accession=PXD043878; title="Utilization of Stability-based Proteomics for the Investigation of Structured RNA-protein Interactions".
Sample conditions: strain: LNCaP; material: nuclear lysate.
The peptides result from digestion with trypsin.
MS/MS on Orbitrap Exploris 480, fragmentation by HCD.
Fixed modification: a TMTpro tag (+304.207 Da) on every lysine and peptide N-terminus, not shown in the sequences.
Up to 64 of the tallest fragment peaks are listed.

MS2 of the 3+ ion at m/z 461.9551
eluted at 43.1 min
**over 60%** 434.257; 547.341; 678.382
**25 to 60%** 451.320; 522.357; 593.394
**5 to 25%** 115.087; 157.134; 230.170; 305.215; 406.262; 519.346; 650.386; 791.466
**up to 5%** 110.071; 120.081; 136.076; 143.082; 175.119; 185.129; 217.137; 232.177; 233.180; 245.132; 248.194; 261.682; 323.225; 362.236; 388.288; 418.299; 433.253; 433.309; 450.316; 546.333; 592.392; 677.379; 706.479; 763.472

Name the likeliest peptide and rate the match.
* EIMLAAK [99%]

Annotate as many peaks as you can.
internal AA-CO: 115.09
internal AA: 143.08
internal LA-CO: 157.13
internal LA: 185.13
internal IM-CO: 217.14
internal IM: 245.13
y2++: 261.68
cleaved tag: 305.22
a1: 406.26
y1-H2O: 433.31
b1: 434.26
y1: 451.32
a2: 519.35
y2: 522.36
b2: 547.34
y3: 593.39
a3: 650.39
b3: 678.38
y4: 706.48
a4: 763.47
b4: 791.47

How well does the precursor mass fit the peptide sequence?
The theoretical m/z is 461.9557, which gives an error of -1.3 ppm.

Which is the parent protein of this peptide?
Cytochrome c oxidase subunit 5B, mitochondrial (COX5B, P10606), residues 50 to 56.

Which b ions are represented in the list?
b1, b2, b3 and b4.